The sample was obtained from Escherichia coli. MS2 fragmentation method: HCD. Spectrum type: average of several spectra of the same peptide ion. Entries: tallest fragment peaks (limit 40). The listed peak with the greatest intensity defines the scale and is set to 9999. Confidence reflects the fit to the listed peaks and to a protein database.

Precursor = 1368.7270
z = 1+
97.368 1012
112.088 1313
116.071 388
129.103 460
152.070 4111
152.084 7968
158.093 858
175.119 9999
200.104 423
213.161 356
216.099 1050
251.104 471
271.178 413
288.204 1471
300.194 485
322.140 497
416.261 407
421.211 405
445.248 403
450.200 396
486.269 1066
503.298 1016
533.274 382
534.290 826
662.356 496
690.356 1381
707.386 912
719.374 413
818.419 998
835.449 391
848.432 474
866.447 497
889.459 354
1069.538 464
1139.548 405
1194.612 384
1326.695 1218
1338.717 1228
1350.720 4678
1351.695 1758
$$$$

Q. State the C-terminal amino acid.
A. Arginine, symbol R.

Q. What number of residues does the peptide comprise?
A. It contains 12 residues.

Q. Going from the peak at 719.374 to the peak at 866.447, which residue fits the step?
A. For a gap of 147.073, the match is phenylalanine (F), with residue mass 147.068.

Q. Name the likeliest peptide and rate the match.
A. IVSYAQGFSQLR (0.99)

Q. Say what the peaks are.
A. Imm-R-NH3 at 112.088 | y1 at 175.119 | AQ internal at 200.104 | b2 at 213.161 | SQ internal at 216.099 | SY internal at 251.104 | y2 at 288.204 | b3 at 300.194 | SYA internal at 322.140 | y3 at 416.261 | VSYA internal at 421.211 | SYAQ internal at 450.200 | y4 at 503.298 | b5 at 534.290 | b6 at 662.356 | y6-NH3 at 690.356 | y6 at 707.386 | b7 at 719.374 | y7-NH3 at 818.419 | y7 at 835.449 | b8-H2O at 848.432 | b8 at 866.447 | y8-NH3 at 889.459 | y9 at 1069.538 | y10-NH3 at 1139.548 | b11 at 1194.612 | p-H2O at 1350.720 | p-NH3 at 1351.695

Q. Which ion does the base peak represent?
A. Identity of m/z 175.119: y1 - the last residue (R), charge 1+.

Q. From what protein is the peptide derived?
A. 6-phosphogluconate dehydrogenase, decarboxylating (gnd, P00350), residues 330 to 341.

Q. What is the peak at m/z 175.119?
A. m/z: 175.119 | Ion: y1 | Description: the last residue (R), charge 1+

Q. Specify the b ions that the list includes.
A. b2, b3, b5, b6, b7, b8 and b11.